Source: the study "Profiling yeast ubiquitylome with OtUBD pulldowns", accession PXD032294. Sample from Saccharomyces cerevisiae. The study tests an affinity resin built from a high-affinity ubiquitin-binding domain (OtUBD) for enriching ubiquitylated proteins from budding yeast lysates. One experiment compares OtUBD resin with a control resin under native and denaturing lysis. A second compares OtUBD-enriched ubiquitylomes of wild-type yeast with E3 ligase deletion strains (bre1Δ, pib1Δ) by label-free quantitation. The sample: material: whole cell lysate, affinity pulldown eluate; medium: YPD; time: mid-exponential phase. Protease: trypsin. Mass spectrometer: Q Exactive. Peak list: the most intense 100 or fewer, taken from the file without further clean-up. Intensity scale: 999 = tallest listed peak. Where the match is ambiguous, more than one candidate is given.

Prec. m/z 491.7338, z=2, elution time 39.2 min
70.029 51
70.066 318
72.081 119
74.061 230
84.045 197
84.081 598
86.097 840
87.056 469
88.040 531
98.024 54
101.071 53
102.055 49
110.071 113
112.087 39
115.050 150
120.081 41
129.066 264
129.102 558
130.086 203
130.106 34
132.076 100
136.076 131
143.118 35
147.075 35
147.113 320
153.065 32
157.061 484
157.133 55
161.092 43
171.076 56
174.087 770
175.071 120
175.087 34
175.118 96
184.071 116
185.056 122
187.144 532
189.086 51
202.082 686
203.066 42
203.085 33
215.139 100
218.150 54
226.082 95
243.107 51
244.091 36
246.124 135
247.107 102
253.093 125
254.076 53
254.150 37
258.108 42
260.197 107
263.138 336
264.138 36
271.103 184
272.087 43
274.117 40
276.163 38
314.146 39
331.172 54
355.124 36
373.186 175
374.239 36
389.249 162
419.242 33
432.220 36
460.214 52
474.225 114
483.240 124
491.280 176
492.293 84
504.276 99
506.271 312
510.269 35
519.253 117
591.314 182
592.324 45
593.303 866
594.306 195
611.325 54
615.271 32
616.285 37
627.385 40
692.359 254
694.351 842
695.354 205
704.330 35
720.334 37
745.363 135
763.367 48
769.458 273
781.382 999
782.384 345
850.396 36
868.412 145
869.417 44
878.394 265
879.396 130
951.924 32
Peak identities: 263.138 [y2 +PF], 419.242 [y3 +R], 506.271 [y4 +S], 593.303 [y5 +S], 694.351 [y6 +T], 781.382 [y7 +S], 868.412 [y8 +S], 202.082 [b2 +NS], 763.367 [y7-H2O], 850.396 [y8-H2O], 184.071 [b2-H2O], 185.056 [b2-NH3], 271.103 [b3-H2O], 272.087 [b3-NH3], 87.056 [a1], 174.087 [a2], 331.172 [int(SSR)], 432.220 [int(TSSR)], 70.066 [P immonium], 74.061 [T immonium], 112.087 [R-NH3 immonium], 120.081 [F immonium], 203.085 [b2 isotope], 594.306 [y5 isotope], 695.354 [y6 isotope], 782.384 [y7 isotope], 869.417 [y8 isotope]
Likeliest peptide: NSSTSSRPF - very strong
Mods: none
Chemical formula: C40H63N13O16
Intensity explained: 43%
Cleavages seen: 7 of 8
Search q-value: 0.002
Protein: Protein PAL1 (PAL1, Q05518)
Location: 5-13
Protein's organism: Saccharomyces cerevisiae
Measured neutral mass: 981.453 Da
Specificity: one end was not made by the enzyme
Order not fixed by the main ion series: P8-F9